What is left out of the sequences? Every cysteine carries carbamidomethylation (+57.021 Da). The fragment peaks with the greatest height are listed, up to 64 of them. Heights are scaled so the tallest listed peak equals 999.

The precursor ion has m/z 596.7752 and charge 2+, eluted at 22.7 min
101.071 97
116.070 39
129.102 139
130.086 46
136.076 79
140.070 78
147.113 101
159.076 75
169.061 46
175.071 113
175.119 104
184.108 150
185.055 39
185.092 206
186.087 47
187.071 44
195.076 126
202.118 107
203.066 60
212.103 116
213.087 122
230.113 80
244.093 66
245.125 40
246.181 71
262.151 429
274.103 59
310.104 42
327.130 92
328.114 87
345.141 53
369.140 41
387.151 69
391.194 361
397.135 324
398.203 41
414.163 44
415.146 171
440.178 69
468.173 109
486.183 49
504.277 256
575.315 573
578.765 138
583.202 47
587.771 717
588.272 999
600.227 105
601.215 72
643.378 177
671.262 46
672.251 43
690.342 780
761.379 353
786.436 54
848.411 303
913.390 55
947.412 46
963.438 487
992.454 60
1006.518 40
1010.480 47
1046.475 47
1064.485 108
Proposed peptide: QTDSADAIESR
Confidence: high
Mods: none
Elemental formula: C46H77N15O22
Calculated mass: 1191.5368 Da
Cleavages seen: 10 of 10
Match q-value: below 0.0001
Neutral mass: 1191.536 Da
Matched peaks: 588.27 is parent-H2O++ isotope | 690.34 is y(6)+ | 587.77 is parent-H2O++ | 575.32 is y(5)+ | 963.44 is y(9)+ | 262.15 is y(2)+ | 391.19 is y(3)+ | 761.38 is y(7)+ | 848.41 is y(8)+ | 504.28 is y(4)+ | 415.15 is b(4)-NH3+ | 213.09 is b(2)-NH3+ | 212.10 is b(2)-H2O+ | 175.07 is internal-DS-CO | 1064.49 is y(10)+ | 202.12 is a(2)+ | 600.23 is b(6)-H2O+ | 175.12 is y(1)+ | 101.07 is a(1)+ | 327.13 is b(3)-H2O+ | 328.11 is b(3)-NH3+ | 230.11 is b(2)+ | 159.08 is internal-SA | 601.22 is b(6)-NH3+ | 203.07 is internal-DS | 274.10 is internal-DSA | 913.39 is b(9)-H2O+ | 345.14 is b(3)+ | 486.18 is b(5)-NH3+ | 1046.48 is y(10)-H2O+ | 671.26 is b(7)-H2O+ | 414.16 is b(4)-H2O+ | 187.07 is internal-AD | 672.25 is b(7)-NH3+ | 245.13 is y(2)-NH3+ | 185.06 is internal-DS-H2O

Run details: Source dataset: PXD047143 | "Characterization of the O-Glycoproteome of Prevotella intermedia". The sample material stems from Prevotella intermedia ATCC 25611 = DSM 20706. Sample details: strain: ATCC 25611. Digestion was done with trypsin. Acquisition was done on Orbitrap Fusion Lumos.